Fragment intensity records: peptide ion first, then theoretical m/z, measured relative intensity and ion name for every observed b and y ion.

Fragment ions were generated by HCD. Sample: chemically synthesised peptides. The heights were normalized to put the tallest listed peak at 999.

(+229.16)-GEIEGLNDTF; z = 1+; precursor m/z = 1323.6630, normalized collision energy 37
267.1339,"10" y2;287.1917,"130" b1;
416.2343,"999" b2;529.3184,"350" b3;
658.3609,"559" b4;715.3824,"559" b5;
828.4664,"140" b6;942.5094,"110" b7;
1057.5364,"230" b8;1158.5840,"20" b9

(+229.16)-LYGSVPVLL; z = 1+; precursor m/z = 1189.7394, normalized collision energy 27
245.1860,"10" y2;343.2543,"60" b1;
441.3072,"70" y4;506.3176,"80" b2;
540.3755,"10" y5;563.3391,"40" b3;
650.3711,"250" b4;749.4395,"999" b5;
846.4922,"20" b6;847.4924,"20" y8;
945.5607,"140" b7;1058.6448,"140" b8

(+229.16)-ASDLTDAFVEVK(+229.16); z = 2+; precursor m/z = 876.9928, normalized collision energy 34
301.2073,"370" b1;376.2757,"829" y1;
388.2393,"150" b2;475.3441,"519" y2;
503.2663,"999" b3;604.3867,"330" y3;
616.3503,"200" b4;703.4551,"170" y4;
717.3980,"110" b5;832.4250,"559" b6;
850.5236,"120" y5;903.4621,"220" b7;
921.5607,"300" y6;1036.5876,"70" y7;
1050.5305,"180" b8;1137.6353,"80" y8;
1149.5989,"110" b9;1250.7194,"130" y9;
1278.6415,"130" b10;1377.7100,"60" b11;
1452.7783,"40" y11

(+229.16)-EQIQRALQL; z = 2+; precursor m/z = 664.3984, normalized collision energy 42
132.1019,"60" y1;260.1605,"140" y2;
359.2128,"500" b1;442.7612,"519" b5 2+;
478.2798,"170" b6 2+;487.2714,"999" b2;
534.8218,"190" b7 2+;598.8511,"230" b8 2+;
600.3555,"839" b3;728.4140,"470" b4;
841.5254,"140" y7;884.5151,"40" b5;
969.5840,"310" y8;1068.6364,"40" b7

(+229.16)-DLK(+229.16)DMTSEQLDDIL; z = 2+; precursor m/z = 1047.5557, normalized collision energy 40
245.1860,"111" y2;345.1971,"999" b1;
458.2812,"159" b2;625.3467,"460" b7 2+;
689.8680,"793" b8 2+;753.8973,"730" b9 2+;
810.4394,"63" b10 2+;815.5391,"143" b3;
867.9528,"206" b11 2+;925.4663,"381" b12 2+;
930.5660,"444" b4;1061.6066,"127" b5;
1378.7289,"111" b8

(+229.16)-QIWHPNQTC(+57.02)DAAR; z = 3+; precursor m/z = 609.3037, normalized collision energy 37
175.1190,"480" y1;246.1561,"58" y2;
317.1932,"461" y3;358.2288,"538" b1;
397.7292,"154" b4 2+;432.2201,"96" y4;
471.3128,"999" b2;503.2770,"96" b6 2+;
516.7300,"192" y9 2+;567.3063,"38" b7 2+;
585.2595,"19" y10 2+;592.2508,"250" y5;
617.8301,"19" b8 2+;657.3922,"941" b3;
693.2985,"365" y6;755.3589,"96" b10 2+;
790.8775,"19" b11 2+;794.4510,"423" b4;
821.3571,"307" y7;935.4000,"480" y8;
1032.4528,"692" y9;1169.5116,"38" y10

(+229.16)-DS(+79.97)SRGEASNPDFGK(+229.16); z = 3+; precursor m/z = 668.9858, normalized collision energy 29
345.1971,"300" b1;376.2757,"529" y1;
378.1680,"170" b4 2+;396.7263,"539" y5 2+;
406.6787,"90" b5 2+;433.2972,"549" y2;
471.2000,"320" b6 2+;506.7185,"180" b7 2+;
512.1955,"160" b2;550.2346,"120" b8 2+;
580.3656,"829" y3;607.2560,"999" b9 2+;
695.3926,"230" y4;713.2959,"599" b11 2+;
747.3809,"749" y12 2+;786.8301,"140" b12 2+;
792.4453,"769" y5;830.8801,"110" y13 2+;
1064.5574,"120" y8

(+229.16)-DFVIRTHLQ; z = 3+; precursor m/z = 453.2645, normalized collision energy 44
147.0764,"999" y1;260.1605,"66" y2;
345.1971,"855" b1;430.7632,"342" b5 2+;
481.2870,"237" b6 2+;492.2656,"789" b2;
549.8165,"145" b7 2+;591.3340,"644" b3;
704.4180,"223" b4

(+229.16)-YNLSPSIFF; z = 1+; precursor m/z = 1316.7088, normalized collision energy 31
393.2336,"160" b1;507.2765,"430" b2;
610.3235,"70" y5;620.3605,"559" b3;
707.3926,"999" b4;891.4774,"330" b6;
1004.5614,"310" b7;1151.6299,"220" b8

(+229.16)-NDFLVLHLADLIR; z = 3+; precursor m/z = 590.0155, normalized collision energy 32
175.1190,"160" y1;288.2030,"20" y2;
344.2131,"20" b1;401.2871,"260" y3;
419.2507,"669" y7 2+;459.2401,"200" b2;
475.7927,"170" y8 2+;516.3140,"140" y4;
525.3269,"50" y9 2+;534.8056,"450" b7 2+;
587.3511,"789" y5;591.3477,"180" b8 2+;
606.3085,"360" b3;626.8662,"60" b9 2+;
655.4032,"40" y11 2+;684.3797,"280" b10 2+;
700.4352,"999" y6;719.3926,"779" b4;
740.9217,"70" b11 2+;797.4637,"20" b12 2+;
818.4610,"959" b5;837.4941,"709" y7;
931.5450,"849" b6;950.5782,"270" y8;
1049.6466,"70" y9